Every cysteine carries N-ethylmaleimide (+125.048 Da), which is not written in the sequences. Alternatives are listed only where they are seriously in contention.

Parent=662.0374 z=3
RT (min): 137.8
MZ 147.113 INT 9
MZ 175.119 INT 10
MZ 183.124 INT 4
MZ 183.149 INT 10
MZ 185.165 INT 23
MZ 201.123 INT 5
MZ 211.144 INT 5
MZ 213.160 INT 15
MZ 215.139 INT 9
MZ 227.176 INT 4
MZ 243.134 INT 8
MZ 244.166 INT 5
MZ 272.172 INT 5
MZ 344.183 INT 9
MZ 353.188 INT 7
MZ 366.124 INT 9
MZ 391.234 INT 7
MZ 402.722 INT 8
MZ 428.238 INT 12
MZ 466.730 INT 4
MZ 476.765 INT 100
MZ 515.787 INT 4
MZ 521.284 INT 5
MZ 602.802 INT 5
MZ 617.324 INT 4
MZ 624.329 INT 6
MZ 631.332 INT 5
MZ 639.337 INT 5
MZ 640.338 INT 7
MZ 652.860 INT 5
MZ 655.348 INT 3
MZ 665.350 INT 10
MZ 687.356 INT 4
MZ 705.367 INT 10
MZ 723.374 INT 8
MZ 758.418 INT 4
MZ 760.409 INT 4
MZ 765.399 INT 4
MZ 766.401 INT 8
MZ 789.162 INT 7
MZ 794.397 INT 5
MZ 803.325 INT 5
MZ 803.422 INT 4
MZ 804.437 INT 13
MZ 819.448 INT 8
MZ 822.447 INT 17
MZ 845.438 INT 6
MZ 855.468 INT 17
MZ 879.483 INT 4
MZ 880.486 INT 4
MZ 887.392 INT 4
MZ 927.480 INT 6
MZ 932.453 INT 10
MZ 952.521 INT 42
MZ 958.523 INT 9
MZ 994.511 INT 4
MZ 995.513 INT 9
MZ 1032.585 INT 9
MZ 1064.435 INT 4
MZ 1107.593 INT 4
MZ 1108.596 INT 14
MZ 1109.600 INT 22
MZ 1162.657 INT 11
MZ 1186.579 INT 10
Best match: HAQLATTVPIPPSLAQSPR
Estimated probability: 90%
Runners-up: n/a
PTMs: none; Molecular formula: C88H146N26O26; Calculated monoisotopic mass: 1983.0902 Da; Intensity explained: 48%; Cleavages seen: 8 of 18; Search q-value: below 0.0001; Neutral mass: 1983.090 Da; Order taken from the database: H1-A5, P9-I10, S13-S17
Marked peaks:
MZ 147.113 INT 9 [?]
MZ 175.119 INT 10 [y1]
MZ 183.124 INT 4 [?]
MZ 183.149 INT 10 [internal PI-28]
MZ 185.165 INT 23 [?]
MZ 201.123 INT 5 [internal TV]
MZ 211.144 INT 5 [internal PI]
MZ 213.160 INT 15 [?]
MZ 215.139 INT 9 [?]
MZ 227.176 INT 4 [?]
MZ 243.134 INT 8 [?]
MZ 244.166 INT 5 [?]
MZ 272.172 INT 5 [y2]
MZ 344.183 INT 9 [?]
MZ 353.188 INT 7 [b7-18^2+]
MZ 366.124 INT 9 [?]
MZ 391.234 INT 7 [?]
MZ 402.722 INT 8 [b8-18^2+]
MZ 428.238 INT 12 [y8^2+]
MZ 466.730 INT 4 [?]
MZ 476.765 INT 100 [y9^2+]
MZ 515.787 INT 4 [?]
MZ 521.284 INT 5 [b5]
MZ 602.802 INT 5 [?]
MZ 617.324 INT 4 [?]
MZ 624.329 INT 6 [?]
MZ 631.332 INT 5 [?]
MZ 639.337 INT 5 [?]
MZ 640.338 INT 7 [?]
MZ 652.860 INT 5 [?]
MZ 655.348 INT 3 [?]
MZ 665.350 INT 10 [?]
MZ 687.356 INT 4 [?]
MZ 705.367 INT 10 [b7-18]
MZ 723.374 INT 8 [b7]
MZ 758.418 INT 4 [y7]
MZ 760.409 INT 4 [?]
MZ 765.399 INT 4 [?]
MZ 766.401 INT 8 [?]
MZ 789.162 INT 7 [?]
MZ 794.397 INT 5 [?]
MZ 803.325 INT 5 [?]
MZ 803.422 INT 4 [?]
MZ 804.437 INT 13 [b8-18]
MZ 819.448 INT 8 [?]
MZ 822.447 INT 17 [b8]
MZ 845.438 INT 6 [?]
MZ 855.468 INT 17 [y8]
MZ 879.483 INT 4 [?]
MZ 880.486 INT 4 [?]
MZ 887.392 INT 4 [?]
MZ 927.480 INT 6 [?]
MZ 932.453 INT 10 [?]
MZ 952.521 INT 42 [y9]
MZ 958.523 INT 9 [?]
MZ 994.511 INT 4 [?]
MZ 995.513 INT 9 [?]
MZ 1032.585 INT 9 [b10]
MZ 1064.435 INT 4 [?]
MZ 1107.593 INT 4 [?]
MZ 1108.596 INT 14 [?]
MZ 1109.600 INT 22 [?]
MZ 1162.657 INT 11 [y11]
MZ 1186.579 INT 10 [?]

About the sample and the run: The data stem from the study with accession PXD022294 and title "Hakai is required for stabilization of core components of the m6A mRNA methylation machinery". Derived from Drosophila melanogaster. Recorded for this sample: strain: S2R+; material: cells; genotype: control knockdown (lacZ dsRNA). Digestion was done with trypsin. Instrument used: Q Exactive Plus. Fragmentation used: HCD.